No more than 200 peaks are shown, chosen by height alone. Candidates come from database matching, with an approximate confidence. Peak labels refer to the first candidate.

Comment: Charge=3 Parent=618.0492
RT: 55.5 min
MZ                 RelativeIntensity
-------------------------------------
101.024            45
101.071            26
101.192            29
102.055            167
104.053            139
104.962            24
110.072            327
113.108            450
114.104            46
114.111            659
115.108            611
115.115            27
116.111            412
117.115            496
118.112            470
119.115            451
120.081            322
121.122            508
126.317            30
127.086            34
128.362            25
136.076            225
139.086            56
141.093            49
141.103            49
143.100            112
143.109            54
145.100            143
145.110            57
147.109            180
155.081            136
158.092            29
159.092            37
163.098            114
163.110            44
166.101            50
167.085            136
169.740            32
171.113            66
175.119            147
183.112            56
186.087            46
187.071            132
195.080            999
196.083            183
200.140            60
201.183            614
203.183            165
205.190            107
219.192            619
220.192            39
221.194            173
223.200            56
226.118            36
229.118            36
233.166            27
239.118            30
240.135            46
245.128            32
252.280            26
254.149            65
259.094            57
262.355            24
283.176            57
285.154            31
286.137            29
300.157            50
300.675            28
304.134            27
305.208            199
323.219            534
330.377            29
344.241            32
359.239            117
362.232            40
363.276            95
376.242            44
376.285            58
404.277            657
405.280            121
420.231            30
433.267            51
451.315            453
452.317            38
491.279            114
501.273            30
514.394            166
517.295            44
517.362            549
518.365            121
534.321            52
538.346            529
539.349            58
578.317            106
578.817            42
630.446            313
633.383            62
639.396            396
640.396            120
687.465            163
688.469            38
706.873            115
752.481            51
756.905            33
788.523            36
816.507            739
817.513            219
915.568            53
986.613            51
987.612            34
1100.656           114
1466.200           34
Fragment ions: 451.315 is y1, 538.346 is y2, 639.396 is y3, 752.481 is y4, 404.277 is b1, 517.362 is b2, 630.446 is b3, 687.465 is b4, 816.507 is b5, 915.568 is b6, 986.613 is b7, 1100.656 is b8, 376.285 is a1, 285.154 is int(VAN), 286.137 is int(GEV), 102.055 is immonium E, 305.208 is intact tag, 113.108 is reporter ion, 114.104 is reporter ion, 114.111 is reporter ion, 115.108 is reporter ion, 115.115 is reporter ion, 116.111 is reporter ion, 117.115 is reporter ion, 118.112 is reporter ion, 119.115 is reporter ion, 121.122 is reporter ion, 405.280 is b1 isotope, 452.317 is y1 isotope, 518.365 is b2 isotope, 539.349 is y2 isotope, 640.396 is y3 isotope, 688.469 is b4 isotope, 817.513 is b5 isotope, 987.612 is b7 isotope
Best match: (itraq8)-VIIGEVANLTSK(itraq8) (secure)
PTMs: an iTRAQ 8-plex tag on the N-terminus and an iTRAQ 8-plex tag on K12
Formula: C69[13C]14H146N20[15N]2O24
Theoretical neutral mass: 1851.1291 Da
Precursor mass error: -1.8 ppm
Share of listed intensity explained: 53%
Bonds covered: 11 of 11
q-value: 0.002
Measured neutral mass: 1851.126 Da
Order not fixed by the main ion series: none

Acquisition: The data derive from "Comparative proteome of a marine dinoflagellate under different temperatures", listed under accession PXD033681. Source organism: Prorocentrum donghaiense. Sample conditions: material: cells; medium: K medium in filtered seawater (30 psu); itraq mix: 19, 22, 25 and 28 °C, two biological replicates each. The sample was digested using trypsin. Instrument used: Q Exactive. Fragmentation used: HCD.